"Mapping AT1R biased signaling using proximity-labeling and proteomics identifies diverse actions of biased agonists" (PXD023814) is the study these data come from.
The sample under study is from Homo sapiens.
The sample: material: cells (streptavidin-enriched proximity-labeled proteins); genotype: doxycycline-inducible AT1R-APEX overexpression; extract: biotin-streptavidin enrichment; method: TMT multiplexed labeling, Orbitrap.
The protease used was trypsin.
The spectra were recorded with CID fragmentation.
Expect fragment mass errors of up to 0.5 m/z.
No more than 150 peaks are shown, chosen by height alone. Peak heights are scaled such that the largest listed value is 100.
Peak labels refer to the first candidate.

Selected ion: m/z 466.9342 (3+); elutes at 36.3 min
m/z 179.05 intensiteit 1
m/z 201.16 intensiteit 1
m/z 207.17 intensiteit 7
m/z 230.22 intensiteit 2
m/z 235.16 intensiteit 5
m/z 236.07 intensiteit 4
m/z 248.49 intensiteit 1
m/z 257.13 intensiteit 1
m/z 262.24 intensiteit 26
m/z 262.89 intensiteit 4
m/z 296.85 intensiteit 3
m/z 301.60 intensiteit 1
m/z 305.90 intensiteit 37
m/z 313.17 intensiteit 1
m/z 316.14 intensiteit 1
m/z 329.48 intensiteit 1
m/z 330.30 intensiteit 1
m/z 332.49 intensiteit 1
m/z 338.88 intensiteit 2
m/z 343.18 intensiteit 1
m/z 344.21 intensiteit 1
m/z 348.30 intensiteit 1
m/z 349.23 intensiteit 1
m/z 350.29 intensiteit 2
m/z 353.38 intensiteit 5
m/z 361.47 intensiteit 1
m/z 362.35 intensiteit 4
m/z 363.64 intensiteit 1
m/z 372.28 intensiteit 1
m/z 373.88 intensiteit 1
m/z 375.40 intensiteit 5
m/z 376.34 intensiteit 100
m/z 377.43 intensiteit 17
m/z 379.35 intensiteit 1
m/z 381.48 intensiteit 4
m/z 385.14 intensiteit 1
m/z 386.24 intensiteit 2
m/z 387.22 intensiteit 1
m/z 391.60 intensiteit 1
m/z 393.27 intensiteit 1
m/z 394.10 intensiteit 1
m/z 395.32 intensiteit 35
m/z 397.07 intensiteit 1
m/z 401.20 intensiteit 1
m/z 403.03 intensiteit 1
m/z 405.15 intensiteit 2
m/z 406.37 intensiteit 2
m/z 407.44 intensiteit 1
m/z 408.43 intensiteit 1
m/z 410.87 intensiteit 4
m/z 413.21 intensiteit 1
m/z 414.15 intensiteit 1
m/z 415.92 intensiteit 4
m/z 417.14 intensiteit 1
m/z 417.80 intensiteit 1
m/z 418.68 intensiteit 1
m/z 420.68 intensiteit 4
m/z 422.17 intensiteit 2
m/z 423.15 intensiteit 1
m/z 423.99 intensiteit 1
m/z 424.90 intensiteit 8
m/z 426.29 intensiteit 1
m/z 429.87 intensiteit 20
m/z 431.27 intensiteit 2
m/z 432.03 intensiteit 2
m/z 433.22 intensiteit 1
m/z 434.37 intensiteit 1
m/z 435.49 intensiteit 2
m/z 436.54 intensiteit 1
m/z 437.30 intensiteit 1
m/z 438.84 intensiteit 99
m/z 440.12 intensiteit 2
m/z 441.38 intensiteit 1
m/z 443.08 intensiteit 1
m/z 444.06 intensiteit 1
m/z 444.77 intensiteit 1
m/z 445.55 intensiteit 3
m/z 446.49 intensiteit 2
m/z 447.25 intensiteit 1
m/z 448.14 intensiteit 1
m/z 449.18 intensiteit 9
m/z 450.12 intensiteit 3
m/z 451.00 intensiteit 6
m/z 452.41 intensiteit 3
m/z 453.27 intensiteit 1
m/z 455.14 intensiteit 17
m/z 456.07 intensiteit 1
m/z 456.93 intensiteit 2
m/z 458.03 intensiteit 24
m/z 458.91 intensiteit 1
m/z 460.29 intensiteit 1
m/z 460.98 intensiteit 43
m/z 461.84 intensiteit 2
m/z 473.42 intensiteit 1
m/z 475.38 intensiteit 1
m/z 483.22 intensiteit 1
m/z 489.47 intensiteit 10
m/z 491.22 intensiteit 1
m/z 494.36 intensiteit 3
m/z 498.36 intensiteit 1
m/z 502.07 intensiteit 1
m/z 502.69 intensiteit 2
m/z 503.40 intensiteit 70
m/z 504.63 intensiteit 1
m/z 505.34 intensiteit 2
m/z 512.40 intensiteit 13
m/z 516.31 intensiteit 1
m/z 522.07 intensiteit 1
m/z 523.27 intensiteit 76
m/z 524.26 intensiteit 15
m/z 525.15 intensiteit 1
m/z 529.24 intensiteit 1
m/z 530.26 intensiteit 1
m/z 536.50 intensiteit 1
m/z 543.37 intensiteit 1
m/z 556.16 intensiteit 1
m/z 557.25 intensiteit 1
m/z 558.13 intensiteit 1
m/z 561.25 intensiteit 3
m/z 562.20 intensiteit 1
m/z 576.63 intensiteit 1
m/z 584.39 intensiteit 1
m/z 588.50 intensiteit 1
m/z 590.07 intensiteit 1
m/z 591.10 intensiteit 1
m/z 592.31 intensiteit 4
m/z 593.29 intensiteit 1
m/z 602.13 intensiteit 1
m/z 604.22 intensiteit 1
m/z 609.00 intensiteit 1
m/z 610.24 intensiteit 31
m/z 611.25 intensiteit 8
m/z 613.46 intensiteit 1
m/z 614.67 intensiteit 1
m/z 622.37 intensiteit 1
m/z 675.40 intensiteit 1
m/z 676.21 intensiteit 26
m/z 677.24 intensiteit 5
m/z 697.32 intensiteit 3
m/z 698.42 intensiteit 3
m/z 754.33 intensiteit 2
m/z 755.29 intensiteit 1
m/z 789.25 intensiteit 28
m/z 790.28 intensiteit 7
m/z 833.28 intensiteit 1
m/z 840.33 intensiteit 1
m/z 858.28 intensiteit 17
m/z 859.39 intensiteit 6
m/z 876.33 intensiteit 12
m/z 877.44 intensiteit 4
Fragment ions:
- 262.24: y2++
- 305.90: y3++
- 362.35: y4++
- 376.34: y1
- 377.43: y1 isotope
- 395.32: b5++
- 429.87: b6-H2O++
- 438.84: b6++
- 460.98: precursor-H2O+++
- 503.40: b7-H2O++
- 512.40: b7++
- 523.27: y2
- 524.26: y2 isotope
- 561.25: b3
- 562.20: b3 isotope
- 592.31: y3-H2O
- 593.29: y3-H2O isotope
- 610.24: y3
- 611.25: y3 isotope
- 676.21: b4
- 677.24: b4 isotope
- 789.25: b5
- 790.28: b5 isotope
- 858.28: b6-H2O
- 859.39: b6-H2O isotope
- 876.33: b6
- 877.44: b6 isotope
Candidate sequences:
1) (tmt)-TTEDLSFK(tmt)	medium, 75%
2) (tmt)-TETDLSFK(tmt)	very low, 10%
3) anything else	very low, 15%
Another sequence also explains some of the peaks.
Neutral mass: 1397.781 Da